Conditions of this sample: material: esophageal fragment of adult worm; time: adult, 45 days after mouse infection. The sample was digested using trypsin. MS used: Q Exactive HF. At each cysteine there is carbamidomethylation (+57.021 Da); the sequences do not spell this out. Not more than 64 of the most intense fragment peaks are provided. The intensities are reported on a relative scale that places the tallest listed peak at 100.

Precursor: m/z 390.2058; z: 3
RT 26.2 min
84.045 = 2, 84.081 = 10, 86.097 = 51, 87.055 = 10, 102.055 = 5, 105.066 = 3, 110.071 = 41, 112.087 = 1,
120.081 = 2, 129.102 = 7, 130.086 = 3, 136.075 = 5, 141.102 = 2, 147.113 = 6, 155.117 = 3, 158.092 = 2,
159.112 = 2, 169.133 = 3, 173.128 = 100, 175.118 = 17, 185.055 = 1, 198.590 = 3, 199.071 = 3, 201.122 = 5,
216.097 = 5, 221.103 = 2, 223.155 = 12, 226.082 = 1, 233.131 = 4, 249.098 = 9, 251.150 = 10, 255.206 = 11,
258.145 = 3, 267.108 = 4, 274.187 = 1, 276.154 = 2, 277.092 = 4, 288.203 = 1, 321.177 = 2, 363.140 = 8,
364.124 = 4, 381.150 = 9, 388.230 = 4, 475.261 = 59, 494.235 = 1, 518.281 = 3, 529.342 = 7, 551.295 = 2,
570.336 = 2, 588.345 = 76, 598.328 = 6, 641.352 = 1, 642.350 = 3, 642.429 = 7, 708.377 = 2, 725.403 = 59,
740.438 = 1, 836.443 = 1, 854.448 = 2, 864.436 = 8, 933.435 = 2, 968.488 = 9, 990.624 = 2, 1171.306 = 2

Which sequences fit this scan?
1) SINEHLSNVR: near certain

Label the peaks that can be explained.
[(84.045, "imm(E-H2O)"), (86.097, "imm(L/I)"), (87.055, "imm(N)"), (102.055, "imm(E)"), (110.071, "imm(H)"), (112.087, "imm(R-NH3)"), (158.092, "y1-NH3"), (173.128, "a2"), (175.118, "y1"), (201.122, "b2"), (223.155, "internal HL-CO"), (249.098, "internal EH-H2O"), (251.150, "internal HL"), (267.108, "internal EH"), (274.187, "y2"), (363.140, "internal NEH-H2O"), (381.150, "internal NEH"), (388.230, "y3"), (475.261, "y4"), (494.235, "internal INEH"), (570.336, "y5-H2O"), (588.345, "y5"), (708.377, "y6-NH3"), (725.403, "y6"), (836.443, "y7-H2O"), (854.448, "y7"), (968.488, "y8")]

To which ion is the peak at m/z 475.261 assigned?
Assignment for m/z 475.261: y4, i.e. the last 4 residues (SNVR), charge 1+.

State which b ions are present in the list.
b2.

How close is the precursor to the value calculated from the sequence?
With a calculated m/z of 390.2072, the error comes to -3.5 ppm.